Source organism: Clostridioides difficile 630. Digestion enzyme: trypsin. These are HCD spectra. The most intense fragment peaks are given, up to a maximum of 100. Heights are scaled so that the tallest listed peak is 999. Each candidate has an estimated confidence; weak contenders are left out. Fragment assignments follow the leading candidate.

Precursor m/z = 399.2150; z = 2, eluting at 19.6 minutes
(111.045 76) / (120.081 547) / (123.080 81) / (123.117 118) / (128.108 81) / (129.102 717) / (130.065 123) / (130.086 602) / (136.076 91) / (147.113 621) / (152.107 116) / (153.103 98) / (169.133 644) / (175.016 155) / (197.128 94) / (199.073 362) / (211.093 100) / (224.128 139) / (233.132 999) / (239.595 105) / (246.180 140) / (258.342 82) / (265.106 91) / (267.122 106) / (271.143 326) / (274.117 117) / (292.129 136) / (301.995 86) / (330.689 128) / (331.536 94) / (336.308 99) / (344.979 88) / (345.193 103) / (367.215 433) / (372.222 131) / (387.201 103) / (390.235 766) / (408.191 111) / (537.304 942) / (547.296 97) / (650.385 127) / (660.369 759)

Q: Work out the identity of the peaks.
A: 120.081: Imm-F, 129.102: y1-18, 130.086: y1-17, 147.113: y1, 197.128: b2-64, 233.132: a2, 246.180: y2, 274.117: int(FGS-18), 292.129: int(FGS), 367.215: prec-64(2+), 372.222: y4-18, 390.235: y4, 408.191: b3, 537.304: y5, 650.385: y6

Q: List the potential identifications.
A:
- M(+15.99)LFGSVK - 99%

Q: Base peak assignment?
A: Assignment for m/z 233.132: a2, i.e. the first 2 residues (ML), charge 1+, minus CO.

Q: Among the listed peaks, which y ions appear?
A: y1, y2, y4, y5 and y6.